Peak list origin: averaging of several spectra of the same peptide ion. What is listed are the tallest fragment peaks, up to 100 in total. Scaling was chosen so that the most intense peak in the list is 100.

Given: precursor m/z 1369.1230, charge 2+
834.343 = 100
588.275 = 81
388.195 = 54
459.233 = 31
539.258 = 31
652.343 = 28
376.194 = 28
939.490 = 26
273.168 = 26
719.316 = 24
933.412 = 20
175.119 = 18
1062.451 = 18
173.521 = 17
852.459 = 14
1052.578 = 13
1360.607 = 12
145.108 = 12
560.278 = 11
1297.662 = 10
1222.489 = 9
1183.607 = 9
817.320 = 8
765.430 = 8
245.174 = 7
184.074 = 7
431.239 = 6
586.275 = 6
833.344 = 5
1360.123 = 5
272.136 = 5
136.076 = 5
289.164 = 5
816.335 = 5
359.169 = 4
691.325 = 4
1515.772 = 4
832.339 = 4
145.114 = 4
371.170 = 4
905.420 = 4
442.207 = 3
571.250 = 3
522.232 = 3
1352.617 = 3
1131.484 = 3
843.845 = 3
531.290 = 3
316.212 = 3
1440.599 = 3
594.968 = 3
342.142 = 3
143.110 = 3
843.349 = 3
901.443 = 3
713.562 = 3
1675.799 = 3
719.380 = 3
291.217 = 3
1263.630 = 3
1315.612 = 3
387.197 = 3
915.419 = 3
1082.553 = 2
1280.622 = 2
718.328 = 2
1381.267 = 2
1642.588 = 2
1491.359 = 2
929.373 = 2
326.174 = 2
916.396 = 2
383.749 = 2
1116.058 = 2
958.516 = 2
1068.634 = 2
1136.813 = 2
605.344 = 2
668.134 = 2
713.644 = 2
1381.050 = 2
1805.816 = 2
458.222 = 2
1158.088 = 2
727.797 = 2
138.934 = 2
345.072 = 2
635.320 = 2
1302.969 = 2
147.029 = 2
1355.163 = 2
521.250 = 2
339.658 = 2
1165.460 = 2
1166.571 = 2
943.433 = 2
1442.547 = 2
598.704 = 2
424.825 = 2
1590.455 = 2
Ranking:
1) [iTRAQ4plex]-QDAEMDVEC[Carbamidomethyl]FANMLSSILYSNR (secure)
Modifications: an iTRAQ 4-plex tag on the N-terminus and carbamidomethylation on C9; Elemental formula: C112[13C]3H181N30[15N]O40S3; Intensity explained: 80%; Backbone bonds with an ion: 20 of 21; Order not fixed by the main ion series: F10-A11
Fragment assignments:
* 834.34 = b(6)
* 588.28 = b(4)
* 388.20 = b(2)
* 459.23 = b(3)
* 539.26 = y(4)
* 652.34 = y(5)
* 376.19 = y(3)
* 939.49 = y(8)
* 273.17 = b(1)
* 719.32 = b(5)
* 933.41 = b(7)
* 175.12 = y(1)
* 1062.45 = b(8)
* 852.46 = y(7)
* 1052.58 = y(9)
* 1360.61 = prec-17(2+)
* 145.11 = tag ion
* 560.28 = a(4)
* 1297.66 = y(11)
* 1222.49 = b(9)
* 1183.61 = y(10)
* 817.32 = b(6)-17
* 765.43 = y(6)
* 245.17 = a(1)
* 431.24 = a(3)
* 1360.12 = prec-18(2+)
* 272.14 = y(2)-17
* 136.08 = imm. Y
* 289.16 = y(2)
* 816.34 = b(6)-18
* 359.17 = y(3)-17
* 691.33 = a(5)
* 1515.77 = y(13)
* 371.17 = b(2)-17
* 905.42 = a(7)
* 442.21 = b(3)-17
* 571.25 = b(4)-17
* 522.23 = y(4)-17
* 1440.60 = b(11)
* 1675.80 = y(14)
* 1280.62 = y(11)-17
* 635.32 = y(5)-17
* 521.25 = y(4)-18

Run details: The material is from Plasmodium falciparum. The fragments were produced by HCD.